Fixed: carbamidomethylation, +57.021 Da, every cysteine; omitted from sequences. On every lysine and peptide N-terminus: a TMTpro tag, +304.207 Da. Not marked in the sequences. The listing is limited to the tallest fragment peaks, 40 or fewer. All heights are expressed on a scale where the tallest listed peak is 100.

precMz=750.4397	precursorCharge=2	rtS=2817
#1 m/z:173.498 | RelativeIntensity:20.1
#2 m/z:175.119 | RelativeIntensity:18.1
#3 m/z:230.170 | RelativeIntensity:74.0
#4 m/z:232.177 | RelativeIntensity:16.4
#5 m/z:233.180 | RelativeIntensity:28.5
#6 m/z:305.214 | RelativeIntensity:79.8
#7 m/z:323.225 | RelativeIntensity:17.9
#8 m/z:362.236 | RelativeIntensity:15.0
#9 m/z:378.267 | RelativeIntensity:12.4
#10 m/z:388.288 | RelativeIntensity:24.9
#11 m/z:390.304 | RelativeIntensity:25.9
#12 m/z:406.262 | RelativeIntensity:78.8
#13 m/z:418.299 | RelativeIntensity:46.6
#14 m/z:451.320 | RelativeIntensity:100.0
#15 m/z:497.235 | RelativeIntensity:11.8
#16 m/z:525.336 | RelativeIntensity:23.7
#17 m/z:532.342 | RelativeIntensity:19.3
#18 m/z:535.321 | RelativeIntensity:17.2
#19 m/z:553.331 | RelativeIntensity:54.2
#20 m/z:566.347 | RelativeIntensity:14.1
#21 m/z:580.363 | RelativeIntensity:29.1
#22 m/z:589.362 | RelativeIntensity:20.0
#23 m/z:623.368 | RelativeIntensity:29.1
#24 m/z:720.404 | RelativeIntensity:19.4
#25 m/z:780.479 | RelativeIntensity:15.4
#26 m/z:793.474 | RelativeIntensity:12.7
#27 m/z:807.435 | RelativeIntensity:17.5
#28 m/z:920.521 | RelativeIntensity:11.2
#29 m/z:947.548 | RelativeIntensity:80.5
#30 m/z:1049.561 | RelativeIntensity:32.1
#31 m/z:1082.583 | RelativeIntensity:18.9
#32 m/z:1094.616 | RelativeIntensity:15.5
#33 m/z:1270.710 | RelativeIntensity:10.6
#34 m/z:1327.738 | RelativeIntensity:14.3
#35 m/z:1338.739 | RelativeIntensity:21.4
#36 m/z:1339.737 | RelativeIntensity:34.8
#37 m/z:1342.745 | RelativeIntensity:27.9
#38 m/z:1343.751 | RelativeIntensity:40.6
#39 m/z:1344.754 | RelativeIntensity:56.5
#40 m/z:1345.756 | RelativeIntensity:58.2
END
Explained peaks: y1+ 451.32, y2+ 580.36, y4+ 780.48, y7+ 1082.58, b1+ 418.30, b2+ 532.34, b3+ 589.36, b4+ 720.40, b5+ 807.44, b6+ 920.52, b7+ 1049.56, a1+ 390.30, whole tag 305.21
Possible sequences: {"INGMSIEK": 0.99}
Monoisotopic mass: 1498.8674 Da | Precursor mass error: -1.7 ppm | Share of listed intensity explained: 34%

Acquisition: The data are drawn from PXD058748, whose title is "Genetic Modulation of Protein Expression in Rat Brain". Species of origin: Rattus norvegicus. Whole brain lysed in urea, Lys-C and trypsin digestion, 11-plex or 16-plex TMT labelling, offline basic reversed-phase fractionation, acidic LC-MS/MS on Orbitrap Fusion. Recorded for this sample: material: whole brain. Proteins were digested with trypsin. Instrument: Orbitrap Fusion (fragmentation by HCD).